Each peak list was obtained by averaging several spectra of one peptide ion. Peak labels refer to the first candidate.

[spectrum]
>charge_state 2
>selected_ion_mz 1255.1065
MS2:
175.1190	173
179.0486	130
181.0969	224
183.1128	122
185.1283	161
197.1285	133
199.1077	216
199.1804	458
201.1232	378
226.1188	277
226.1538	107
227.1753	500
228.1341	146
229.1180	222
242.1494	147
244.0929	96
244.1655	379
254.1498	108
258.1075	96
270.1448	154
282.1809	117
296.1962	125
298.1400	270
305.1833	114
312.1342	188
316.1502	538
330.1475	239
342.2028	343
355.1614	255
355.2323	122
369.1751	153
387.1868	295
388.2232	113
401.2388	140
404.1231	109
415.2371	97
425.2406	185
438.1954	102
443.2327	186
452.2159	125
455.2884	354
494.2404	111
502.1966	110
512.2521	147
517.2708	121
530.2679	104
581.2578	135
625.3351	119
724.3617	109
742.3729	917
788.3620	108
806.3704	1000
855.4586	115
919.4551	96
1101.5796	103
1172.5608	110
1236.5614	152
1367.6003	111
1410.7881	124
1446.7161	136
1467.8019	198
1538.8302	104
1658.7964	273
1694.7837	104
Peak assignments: 305.1833: y3; 452.2159: y4; 581.2578: y5; 806.3704: y7; 919.4551: y8; 1236.5614: y11; 1367.6003: y12; 201.1232: b2; 316.1502: b3; 388.2232: y4-CH4SO; 742.3729: y7-CH4SO; 788.3620: y7-H2O; 855.4586: y8-CH4SO; 1172.5608: y11-CH4SO; 183.1128: b2-H2O; 298.1400: b3-H2O; 270.1448: int. APT; 282.1809: int. IAP; 312.1342: int. PTM-H2O; 330.1475: int. PTM; 355.1614: int. PQE; 387.1868: int. SDIA; 443.2327: int. PTML; 502.1966: int. PQEM(+15.99); 530.2679: int. PTMLS
Match: LSDIAPTMLSLMGMEIPQEM(+15.99)TGK
Confidence: probable
PTMs: oxidation on M20
Chemical formula: C106H181N25O36S4
Explained intensity: 47%
Bonds covered: 9 of 22
Protein's organism: Escherichia coli

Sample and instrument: The sample is from Escherichia coli. Precursor fragmentation: HCD.